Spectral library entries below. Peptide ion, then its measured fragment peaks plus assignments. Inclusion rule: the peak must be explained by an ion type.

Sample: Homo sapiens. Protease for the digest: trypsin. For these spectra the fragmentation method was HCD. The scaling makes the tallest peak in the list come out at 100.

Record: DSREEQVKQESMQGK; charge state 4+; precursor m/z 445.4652
129.103, 97 <y1-H2O>
130.087, 16 <y1-NH3>
147.113, 17 <y1>
175.072, 24 <a2>
186.088, 13 <internal QG>
186.124, 16 <y2-H2O>
187.108, 5 <y2-NH3>
203.066, 10 <b2>
204.135, 58 <y2>
228.171, 10 <internal VK>
240.098, 10 <internal EQ-H2O>
257.161, 6 <internal KQ>
258.109, 13 <internal EQ>
260.107, 9 <internal MQ>
300.127, 5 <b5-H2O++>
309.129, 9 <b5++>
314.183, 57 <y3-H2O>
315.166, 100 <y3-NH3>
332.193, 40 <y3>
356.230, 5 <internal QVK>
359.168, 15 <b3>
395.182, 6 <y7-H2O++>
415.196, 6 <internal REE>
459.724, 8 <y8-NH3++>
460.218, 10 <a4>
463.234, 60 <y4>
468.235, 22 <y8++>
470.199, 11 <b4-H2O>
473.237, 11 <internal KQES>
488.210, 18 <b4>
502.227, 12 <internal SREE>
517.770, 16 <y9++>
526.261, 7 <y13+++>
541.766, 17 <b9-H2O++>
542.265, 17 <b9-H2O++ isotope>
550.266, 41 <y5>
555.277, 8 <y14+++>
572.793, 9 <y10-H2O++>
573.288, 16 <y10-NH3++>
589.261, 8 <a5>
599.243, 10 <b5-H2O>
606.287, 11 <b10-H2O++>
615.290, 13 <b10++>
617.254, 32 <b5>
649.802, 11 <b11-H2O++>
658.808, 7 <b11++>
661.298, 12 <y6-H2O>
679.309, 14 <y6>
727.301, 6 <b6-H2O>
745.313, 30 <b6>
789.356, 7 <y7-H2O>
790.341, 15 <y7-NH3>
807.367, 15 <y7>
816.385, 15 <a7>
826.369, 9 <b7-H2O>
844.382, 40 <b7>
972.477, 13 <b8>
Confidence in the match: 0.99

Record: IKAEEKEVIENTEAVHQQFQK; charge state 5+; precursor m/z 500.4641
110.072, 20 <H immonium>
120.081, 14 <F immonium>
129.102, 100 <y1-H2O>
130.086, 11 <y1-NH3>
147.113, 15 <y1>
173.092, 6 <internal AE-CO>
201.087, 8 <internal AE>
203.102, 4 <internal TE-CO>
231.096, 4 <internal TE>
237.134, 5 <internal VH>
242.186, 12 <b2>
243.134, 5 <internal IE>
257.161, 6 <y2-H2O>
258.144, 15 <y2-NH3>
266.125, 6 <internal HQ>
275.171, 7 <y2>
276.134, 6 <internal QF>
302.134, 4 <internal TEA>
308.171, 6 <internal AVH>
357.176, 7 <internal IEN>
394.181, 4 <internal HQQ>
399.698, 5 <y6-NH3++>
408.211, 46 <y6++>
414.727, 4 <b7++>
422.241, 12 <y3>
436.230, 4 <internal AVHQ>
442.262, 4 <b4>
457.745, 14 <y7++>
464.261, 24 <b8++>
484.750, 4 <y8-NH3++>
493.264, 47 <y8++>
497.062, 6 <precursor-NH3^5>
497.263, 5 <precursor-NH3^5 isotope>
520.803, 14 <b9++>
533.274, 7 <y4-NH3>
541.253, 5 <internal HQQF>
548.780, 23 <y9-H2O++>
550.298, 11 <y4>
557.786, 25 <y9++>
585.326, 7 <b10++>
599.303, 6 <y10-H2O++>
608.309, 14 <y10++>
642.346, 6 <b11++>
656.325, 14 <y11-H2O++>
656.822, 15 <y11-NH3++>
661.331, 13 <y5-NH3>
665.331, 8 <y11++>
678.357, 21 <y5>
692.869, 4 <b12++>
720.846, 6 <y12-H2O++>
721.343, 10 <y12-NH3++>
777.389, 4 <y13-H2O++>
777.885, 4 <y13-NH3++>
810.436, 5 <b7-H2O>
815.416, 32 <y6>
828.445, 6 <b7>
914.483, 7 <y7>
927.513, 13 <b8>
985.524, 5 <y8>
Confidence in the match: 0.99

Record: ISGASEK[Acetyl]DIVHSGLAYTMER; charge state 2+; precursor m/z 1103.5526
110.072, 19 <H immonium>
126.092, 20 <K(ac)-NH3 immonium>
143.119, 4 <K(ac) immonium>
158.093, 4 <y1-NH3>
175.120, 48 <y1>
201.124, 5 <b2>
216.099, 7 <internal SGA>
217.083, 4 <internal SE>
240.135, 12 <b3-H2O>
258.146, 11 <b3>
282.146, 6 <internal EK[Acetyl]-H2O>
286.142, 13 <internal K[Acetyl]D>
287.138, 4 <y2-NH3>
300.157, 5 <internal EK[Acetyl]>
301.189, 6 <a4>
303.132, 4 <internal SGAS>
304.163, 10 <y2>
329.183, 6 <b4>
369.179, 5 <internal SEK[Acetyl]-H2O>
387.190, 10 <internal SEK[Acetyl]>
397.175, 8 <internal EK[Acetyl]D-H2O>
399.227, 9 <internal K[Acetyl]DI>
415.181, 6 <internal EK[Acetyl]D>
435.204, 16 <y3>
502.218, 14 <internal SEK[Acetyl]D>
517.264, 4 <a6>
527.249, 6 <b6-H2O>
528.265, 4 <internal EK[Acetyl]DI>
536.253, 30 <y4>
545.259, 6 <b6>
582.780, 4 <y10++>
583.283, 4 <y10++ isotope>
697.357, 7 <b7-H2O>
699.313, 32 <y5>
715.367, 12 <b7>
770.353, 29 <y6>
812.383, 12 <b8-H2O>
830.393, 39 <b8>
883.440, 7 <y7>
887.439, 4 <y15-NH3++>
895.945, 6 <y15++>
915.485, 5 <a9>
925.467, 7 <b9-H2O>
939.462, 12 <y16++>
939.964, 16 <y16++ isotope>
940.461, 54 <y8>
943.475, 18 <b9>
974.984, 4 <y17++>
1003.492, 15 <y18++>
1009.473, 3 <y9-H2O>
1024.539, 5 <b10-H2O>
1027.492, 73 <y9>
1042.548, 11 <b10>
1047.011, 11 <y19++>
1047.508, 15 <y19++ isotope>
1094.545, 28 <precursor-H2O++>
1151.614, 5 <a11>
1164.553, 100 <y10>
1179.605, 22 <b11>
1263.622, 50 <y11>
1323.650, 4 <b13>
1376.708, 18 <y12>
1436.745, 5 <b14>
1437.749, 6 <b14 isotope>
1491.733, 18 <y13>
1492.735, 18 <y13 isotope>
1507.784, 6 <b15>
1661.836, 6 <y14>
Confidence in the match: 0.99